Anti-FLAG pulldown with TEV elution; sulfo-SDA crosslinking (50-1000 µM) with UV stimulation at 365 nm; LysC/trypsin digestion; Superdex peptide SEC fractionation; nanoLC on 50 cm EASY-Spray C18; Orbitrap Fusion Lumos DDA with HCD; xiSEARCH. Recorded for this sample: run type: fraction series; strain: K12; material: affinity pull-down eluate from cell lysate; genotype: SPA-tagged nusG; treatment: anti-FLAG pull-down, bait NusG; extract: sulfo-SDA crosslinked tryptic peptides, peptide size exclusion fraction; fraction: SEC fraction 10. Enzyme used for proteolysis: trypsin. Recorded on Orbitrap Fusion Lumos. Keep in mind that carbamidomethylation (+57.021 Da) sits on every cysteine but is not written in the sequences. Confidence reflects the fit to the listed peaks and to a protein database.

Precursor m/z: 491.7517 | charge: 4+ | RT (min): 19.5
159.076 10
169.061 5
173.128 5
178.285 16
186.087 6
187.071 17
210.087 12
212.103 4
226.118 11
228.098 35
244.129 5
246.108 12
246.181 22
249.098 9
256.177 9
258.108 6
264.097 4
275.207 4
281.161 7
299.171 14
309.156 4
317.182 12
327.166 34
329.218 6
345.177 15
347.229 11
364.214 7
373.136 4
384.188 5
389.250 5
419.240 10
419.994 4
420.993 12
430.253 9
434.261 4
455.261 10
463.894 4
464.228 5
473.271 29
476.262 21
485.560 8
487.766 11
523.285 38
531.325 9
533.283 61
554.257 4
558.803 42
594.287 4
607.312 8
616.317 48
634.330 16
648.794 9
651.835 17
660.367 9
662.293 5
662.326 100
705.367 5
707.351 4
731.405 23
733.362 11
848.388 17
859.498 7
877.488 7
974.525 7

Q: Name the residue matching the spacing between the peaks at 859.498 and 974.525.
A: The gap comes to 115.027. The residue that fits is aspartate (D), residue mass 115.027.

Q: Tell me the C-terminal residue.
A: Lysine, symbol K.

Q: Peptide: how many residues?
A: Residue count: 19.

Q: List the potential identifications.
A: RVYGGEADAADKAEAANKK, 99%

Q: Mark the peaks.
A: 159.076 internal-GE-CO | 169.061 internal-GE-H2O | 186.087 internal-AN | 187.071 internal-GE | 244.129 internal-DK | 256.177 b2 | 258.108 internal-GEA | 275.207 y2 | 373.136 internal-GEAD | 389.250 y3 | 419.240 b3 | 430.253 y8^2 | 476.262 b4 | 487.766 y9^2 | 523.285 y10^2 | 531.325 y5 | 533.283 b5 | 558.803 y11^2 | 607.312 y12-H2O^2 | 616.317 y12^2 | 634.330 a6 | 651.835 y13^2 | 660.367 y6 | 662.326 b6 | 705.367 a7 | 707.351 y14-H2O^2 | 731.405 y7 | 733.362 b7 | 848.388 b8 | 859.498 y8 | 974.525 y9

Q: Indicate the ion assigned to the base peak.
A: The peak at m/z 662.326 comes from b6, that is, the first 6 residues (RVYGGE), charge 1+.

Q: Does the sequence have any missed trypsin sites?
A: The chain stayed uncut after R1, K12 and K18, which makes 3.

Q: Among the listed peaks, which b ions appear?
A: b2, b3, b4, b5, b6, b7 and b8.